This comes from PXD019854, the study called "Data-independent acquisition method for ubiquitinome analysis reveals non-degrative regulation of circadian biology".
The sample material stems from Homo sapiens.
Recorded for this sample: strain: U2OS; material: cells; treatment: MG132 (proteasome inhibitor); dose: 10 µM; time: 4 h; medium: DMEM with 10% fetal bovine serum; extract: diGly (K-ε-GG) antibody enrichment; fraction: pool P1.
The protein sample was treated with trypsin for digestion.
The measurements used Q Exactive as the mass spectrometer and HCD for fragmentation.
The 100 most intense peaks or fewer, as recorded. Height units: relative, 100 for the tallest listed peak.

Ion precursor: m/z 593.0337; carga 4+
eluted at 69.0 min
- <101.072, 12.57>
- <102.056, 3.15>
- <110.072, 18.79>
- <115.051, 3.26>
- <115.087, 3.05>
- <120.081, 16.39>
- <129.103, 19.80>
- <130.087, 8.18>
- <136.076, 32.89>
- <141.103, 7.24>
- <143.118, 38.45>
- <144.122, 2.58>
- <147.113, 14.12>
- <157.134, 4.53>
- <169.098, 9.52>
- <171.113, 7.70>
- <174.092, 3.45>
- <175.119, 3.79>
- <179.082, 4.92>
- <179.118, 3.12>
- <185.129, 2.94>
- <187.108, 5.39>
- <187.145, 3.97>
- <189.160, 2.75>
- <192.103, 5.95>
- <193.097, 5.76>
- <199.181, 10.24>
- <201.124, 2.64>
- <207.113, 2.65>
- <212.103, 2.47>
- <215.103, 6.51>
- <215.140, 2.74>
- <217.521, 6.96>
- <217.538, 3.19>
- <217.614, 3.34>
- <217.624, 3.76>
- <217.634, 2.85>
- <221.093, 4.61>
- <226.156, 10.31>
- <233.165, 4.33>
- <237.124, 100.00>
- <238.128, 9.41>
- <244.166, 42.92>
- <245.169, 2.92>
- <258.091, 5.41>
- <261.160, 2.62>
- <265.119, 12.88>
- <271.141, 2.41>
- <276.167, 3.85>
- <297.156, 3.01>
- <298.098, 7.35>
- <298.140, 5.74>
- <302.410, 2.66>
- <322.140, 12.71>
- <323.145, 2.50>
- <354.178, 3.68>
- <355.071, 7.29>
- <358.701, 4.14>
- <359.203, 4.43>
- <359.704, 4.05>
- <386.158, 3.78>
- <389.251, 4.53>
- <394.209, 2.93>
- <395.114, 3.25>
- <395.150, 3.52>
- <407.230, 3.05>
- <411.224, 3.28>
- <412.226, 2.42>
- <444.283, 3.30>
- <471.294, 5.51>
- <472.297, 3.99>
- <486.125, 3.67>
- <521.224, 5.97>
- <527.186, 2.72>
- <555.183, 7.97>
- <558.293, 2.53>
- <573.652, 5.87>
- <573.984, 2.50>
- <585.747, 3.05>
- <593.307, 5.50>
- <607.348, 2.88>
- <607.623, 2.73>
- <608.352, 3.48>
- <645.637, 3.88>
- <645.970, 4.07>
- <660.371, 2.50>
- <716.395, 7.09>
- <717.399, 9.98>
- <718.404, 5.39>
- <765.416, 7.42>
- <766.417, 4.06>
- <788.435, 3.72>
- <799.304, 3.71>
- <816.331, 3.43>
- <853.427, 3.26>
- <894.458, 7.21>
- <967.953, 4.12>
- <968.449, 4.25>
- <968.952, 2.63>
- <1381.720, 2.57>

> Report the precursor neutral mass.
Neutral mass = 4 × (m/z − 1.00728) = 2368.106 Da.

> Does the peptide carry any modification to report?
Yes, the following: carbamidomethylation on C6, carbamidomethylation on C8 and a diglycine remnant of ubiquitin on K11.

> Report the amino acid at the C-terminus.
Lysine [K].

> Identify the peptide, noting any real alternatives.
TYGLPC[+57.0215]HC[+57.0215]PFK[+114.0429]EGTYSLPK (99%)

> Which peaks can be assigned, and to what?
102.056: immonium E
110.072: immonium H
120.081: immonium F
129.103: y1-H2O
130.087: y1-NH3
136.076: immonium Y
143.118: int(GL-CO)
144.122: int(GL-CO) 13C
147.113: y1
171.113: int(GL)
193.097: int(YG-CO)
201.124: int(SL)
221.093: int(YG)
226.156: y2-H2O
237.124: a2
238.128: a2 13C
244.166: y2
245.169: y2 13C
258.091: int(PC[+57.0215])
265.119: b2
298.098: int(C[+57.0215]H)
322.140: b3
323.145: b3 13C
395.150: int(PC[+57.0215]H)
444.283: y4
555.183: int(PC[+57.0215]HC[+57.0215])
607.348: y5
645.637: y15^3+
645.970: y15^3+ 13C
765.416: y7
766.417: y7 13C
799.304: int(PC[+57.0215]HC[+57.0215]PF)
894.458: y8
967.953: y15^2+
968.449: y15^2+ 13C
968.952: y15^2+ 13C2

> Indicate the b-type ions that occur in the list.
b2 and b3.

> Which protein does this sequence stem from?
Ganglioside GM2 activator (GM2A, P17900), residues 131 to 149.

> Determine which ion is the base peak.
What appears at m/z 237.124 is a2, namely the first 2 residues (TY), charge 1+, minus CO.